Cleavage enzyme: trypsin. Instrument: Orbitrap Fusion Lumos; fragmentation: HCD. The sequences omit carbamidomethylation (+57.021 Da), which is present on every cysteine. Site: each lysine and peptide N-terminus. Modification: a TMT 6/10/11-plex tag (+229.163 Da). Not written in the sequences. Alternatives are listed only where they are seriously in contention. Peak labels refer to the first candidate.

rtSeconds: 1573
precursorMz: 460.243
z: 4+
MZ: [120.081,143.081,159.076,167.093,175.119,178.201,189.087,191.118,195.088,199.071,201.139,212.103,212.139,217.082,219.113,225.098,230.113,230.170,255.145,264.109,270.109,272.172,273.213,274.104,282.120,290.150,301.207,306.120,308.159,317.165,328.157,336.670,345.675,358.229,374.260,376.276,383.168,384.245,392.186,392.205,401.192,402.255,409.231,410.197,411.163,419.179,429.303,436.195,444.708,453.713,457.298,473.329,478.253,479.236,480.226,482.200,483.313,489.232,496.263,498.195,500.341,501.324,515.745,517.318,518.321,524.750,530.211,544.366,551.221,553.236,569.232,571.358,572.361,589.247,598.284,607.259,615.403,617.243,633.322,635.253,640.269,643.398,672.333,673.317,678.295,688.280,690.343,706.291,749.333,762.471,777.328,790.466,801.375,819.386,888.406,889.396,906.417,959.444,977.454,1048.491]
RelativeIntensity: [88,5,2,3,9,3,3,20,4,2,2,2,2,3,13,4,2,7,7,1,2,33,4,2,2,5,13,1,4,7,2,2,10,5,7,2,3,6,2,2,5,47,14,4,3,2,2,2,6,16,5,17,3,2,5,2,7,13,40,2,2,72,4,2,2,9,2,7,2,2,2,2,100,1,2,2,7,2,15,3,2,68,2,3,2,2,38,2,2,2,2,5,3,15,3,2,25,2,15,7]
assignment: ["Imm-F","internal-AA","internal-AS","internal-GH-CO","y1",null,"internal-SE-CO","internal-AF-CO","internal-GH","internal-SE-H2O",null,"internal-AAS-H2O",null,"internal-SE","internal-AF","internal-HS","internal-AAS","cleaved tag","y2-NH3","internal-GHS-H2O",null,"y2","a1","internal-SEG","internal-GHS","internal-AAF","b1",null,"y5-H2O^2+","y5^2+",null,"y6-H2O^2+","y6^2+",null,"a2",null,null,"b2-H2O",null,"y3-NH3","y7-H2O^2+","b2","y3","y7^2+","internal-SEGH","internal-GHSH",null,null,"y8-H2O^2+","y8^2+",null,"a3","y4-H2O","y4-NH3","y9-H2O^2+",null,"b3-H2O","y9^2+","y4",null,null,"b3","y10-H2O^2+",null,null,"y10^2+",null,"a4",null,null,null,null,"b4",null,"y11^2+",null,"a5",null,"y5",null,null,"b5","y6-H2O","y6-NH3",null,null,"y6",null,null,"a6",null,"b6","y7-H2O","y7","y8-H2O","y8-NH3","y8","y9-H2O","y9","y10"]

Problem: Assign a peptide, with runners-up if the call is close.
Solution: ATVAAFAASEGHSHPR - almost certain

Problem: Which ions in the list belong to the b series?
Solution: b1, b2, b3, b4, b5 and b6.

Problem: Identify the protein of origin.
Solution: Protein lin-7 homolog A (Lin7a, Q8JZS0), residues 92 to 107; it is shared, with other genes numbering 1.

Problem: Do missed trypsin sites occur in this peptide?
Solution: There are none.

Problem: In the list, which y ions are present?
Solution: y1, y2, y3, y4, y5, y6, y7, y8, y9, y10 and y11.